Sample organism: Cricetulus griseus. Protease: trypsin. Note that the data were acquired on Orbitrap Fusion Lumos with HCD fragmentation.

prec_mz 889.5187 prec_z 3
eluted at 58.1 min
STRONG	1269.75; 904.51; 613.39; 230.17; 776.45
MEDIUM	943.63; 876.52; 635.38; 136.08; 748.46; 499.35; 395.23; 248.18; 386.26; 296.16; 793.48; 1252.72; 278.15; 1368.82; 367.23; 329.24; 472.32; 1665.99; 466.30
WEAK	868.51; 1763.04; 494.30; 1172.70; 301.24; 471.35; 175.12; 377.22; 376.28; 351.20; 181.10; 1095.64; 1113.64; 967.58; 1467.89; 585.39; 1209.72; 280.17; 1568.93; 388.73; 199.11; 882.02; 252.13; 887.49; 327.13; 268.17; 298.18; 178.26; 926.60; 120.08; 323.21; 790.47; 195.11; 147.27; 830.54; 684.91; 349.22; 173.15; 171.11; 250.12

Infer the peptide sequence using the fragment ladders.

The neutral mass calculated from the precursor m/z 889.5187 and charge 3+ is 2665.534 Da.

For the y series, read from the C-terminus and start from water plus a proton (19.018):
y1 175.12: +156.10 = R
y? 830.54: +655.42 = an unassigned stretch
y? 943.63: +113.09 = L/I
y? 1172.70: +229.07 = a gap (could be D + N, in either order)
y? 1269.75: +97.05 = P
y? 1368.82: +99.07 = V
y? 1467.89: +99.07 = V
y? 1568.93: +101.04 = T
y? 1665.99: +97.06 = P
y? 1763.04: +97.05 = P
Spacing between the final y ion and MH+: 903.50 = an unassigned stretch

Reading from the N-terminal end, the b series starts at a proton (1.007):
b1 329.24: +328.23 = V with the terminal +229.16
b2 386.26: +57.02 = G
b3 499.35: +113.09 = L/I
b4 613.39: +114.04 = N
b5 776.45: +163.06 = Y
b6 904.51: +128.06 = Q

From these steps alone: [TMT6plex]-VGLNYQPPTVVP{229.07}L{655.42}R. L = Leu or Ile.

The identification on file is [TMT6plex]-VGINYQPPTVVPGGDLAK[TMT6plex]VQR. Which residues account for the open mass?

229.07 = GGD (calculated 229.070)
655.42 = AK[TMT6plex]VQ (calculated 655.422)
The peptide's calculated mass is 2665.532 Da.

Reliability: 99%
Fragment annotation:
m/z 136.08: Y immonium
m/z 171.11: int(GI)
m/z 175.12: y1
m/z 181.10: int(PT-H2O)
m/z 195.11: int(PP)
m/z 199.11: int(PT)
m/z 230.17: whole tag
m/z 278.15: int(PPT-H2O)
m/z 280.17: int(PTV-H2O)
m/z 296.16: int(PPT)
m/z 298.18: int(PTV)
m/z 301.24: a1
m/z 327.13: int(PGGD)
m/z 329.24: b1
m/z 386.26: b2
m/z 395.23: int(PPTV)
m/z 471.35: a3
m/z 472.32: y6^2+
m/z 494.30: int(PPTVV)
m/z 499.35: b3
m/z 585.39: a4
m/z 613.39: b4
m/z 635.38: y10^2+
m/z 684.91: y11^2+
m/z 748.46: a5
m/z 776.45: b5
m/z 830.54: y5
m/z 876.52: a6
m/z 882.02: y15^2+
m/z 887.49: b6-NH3
m/z 904.51: b6
m/z 926.60: y6-NH3
m/z 943.63: y6
m/z 1172.70: y9
m/z 1252.72: y10-NH3
m/z 1269.75: y10
m/z 1368.82: y11
m/z 1467.89: y12
m/z 1568.93: y13
m/z 1665.99: y14
m/z 1763.04: y15